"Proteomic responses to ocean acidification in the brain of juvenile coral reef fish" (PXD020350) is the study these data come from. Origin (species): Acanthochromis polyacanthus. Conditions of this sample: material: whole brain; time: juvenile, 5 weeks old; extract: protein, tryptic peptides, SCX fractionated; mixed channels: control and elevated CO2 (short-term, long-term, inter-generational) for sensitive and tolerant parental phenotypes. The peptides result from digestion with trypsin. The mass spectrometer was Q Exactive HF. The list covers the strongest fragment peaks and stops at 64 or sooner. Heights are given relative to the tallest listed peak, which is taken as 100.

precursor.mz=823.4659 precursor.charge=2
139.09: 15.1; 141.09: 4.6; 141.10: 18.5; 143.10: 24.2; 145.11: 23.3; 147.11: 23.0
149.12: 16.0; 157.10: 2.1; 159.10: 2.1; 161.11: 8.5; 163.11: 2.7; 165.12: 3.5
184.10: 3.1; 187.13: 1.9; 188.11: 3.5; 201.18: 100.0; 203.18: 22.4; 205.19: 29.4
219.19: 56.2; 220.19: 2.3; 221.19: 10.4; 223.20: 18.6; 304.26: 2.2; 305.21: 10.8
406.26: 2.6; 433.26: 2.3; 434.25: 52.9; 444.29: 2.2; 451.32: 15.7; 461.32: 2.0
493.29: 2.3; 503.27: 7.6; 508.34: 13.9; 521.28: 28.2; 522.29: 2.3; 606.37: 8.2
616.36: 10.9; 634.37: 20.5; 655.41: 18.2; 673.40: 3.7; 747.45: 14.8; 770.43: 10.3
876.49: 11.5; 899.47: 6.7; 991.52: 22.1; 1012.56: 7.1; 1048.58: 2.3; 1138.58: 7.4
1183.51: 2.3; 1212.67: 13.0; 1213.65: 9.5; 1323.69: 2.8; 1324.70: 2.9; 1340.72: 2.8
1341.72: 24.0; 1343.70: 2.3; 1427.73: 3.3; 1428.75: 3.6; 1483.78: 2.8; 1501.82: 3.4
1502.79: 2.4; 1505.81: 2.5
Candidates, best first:
* (+304.21)-ESILEDFGK(+304.21) - firm
Bonds covered: 8 of 8
Residues whose order the peaks leave open: none
Annotation: whole tag = 305.21; a1 = 406.26; b1 = 434.25; y1 = 451.32; a2 = 493.29; b2-18 = 503.27; y2 = 508.34; b2 = 521.28; a3 = 606.37; b3-18 = 616.36; b3 = 634.37; y3 = 655.41; b4 = 747.45; y4 = 770.43; b5 = 876.49; y5 = 899.47; b6 = 991.52; y6 = 1012.56; b7 = 1138.58; y8 = 1212.67